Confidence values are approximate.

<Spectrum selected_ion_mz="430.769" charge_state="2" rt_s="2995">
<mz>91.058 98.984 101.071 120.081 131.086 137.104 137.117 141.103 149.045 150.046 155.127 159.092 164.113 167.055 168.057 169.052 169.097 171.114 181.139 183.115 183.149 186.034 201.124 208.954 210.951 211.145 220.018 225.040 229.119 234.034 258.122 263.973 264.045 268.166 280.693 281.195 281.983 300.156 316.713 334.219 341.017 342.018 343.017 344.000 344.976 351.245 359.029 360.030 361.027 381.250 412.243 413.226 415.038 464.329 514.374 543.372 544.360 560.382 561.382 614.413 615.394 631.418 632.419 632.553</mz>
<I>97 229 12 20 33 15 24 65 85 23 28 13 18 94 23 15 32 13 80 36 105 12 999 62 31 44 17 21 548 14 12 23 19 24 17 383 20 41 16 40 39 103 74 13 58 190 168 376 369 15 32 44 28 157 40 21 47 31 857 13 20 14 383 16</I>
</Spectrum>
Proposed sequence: DLAPIGIR(+6.02) 0.99
Modifications: a heavy SILAC label on R8; Molecular formula: C32[13C]6H67N11O11; Calculated monoisotopic mass: 859.5223 Da; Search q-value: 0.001; Protein match: 3-hydroxyacyl-CoA dehydrogenase type-2 (HSD17B10, Q99714)
Identified fragments: 181.139 (y1); 351.245 (y3); 464.329 (y4); 561.382 (y5); 281.195 (y5²⁺); 632.419 (y6); 316.713 (y6²⁺); 229.119 (b2); 300.156 (b3); 164.113 (y1-NH3); 334.219 (y3-NH3); 544.360 (y5-NH3); 615.394 (y6-NH3); 201.124 (a2); 141.103 (int(AP-CO)); 169.097 (int(AP)); 171.114 (int(IG)); 183.149 (int(PI-CO)); 211.145 (int(PI)); 268.166 (int(PIG)); 381.250 (int(PIGI))

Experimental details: The sample comes from Homo sapiens. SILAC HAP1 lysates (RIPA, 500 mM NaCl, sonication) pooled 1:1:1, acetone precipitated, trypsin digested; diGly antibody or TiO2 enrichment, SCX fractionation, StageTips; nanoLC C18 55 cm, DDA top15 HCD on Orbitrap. Experimental condition: strain: HAP1; material: cells; dose: 5 µM; time: 4 hours; extract: diGly (ubiquitin remnant) peptide enrichment. The digestion used trypsin. Recorded with HCD fragmentation (instrument: Q Exactive Plus).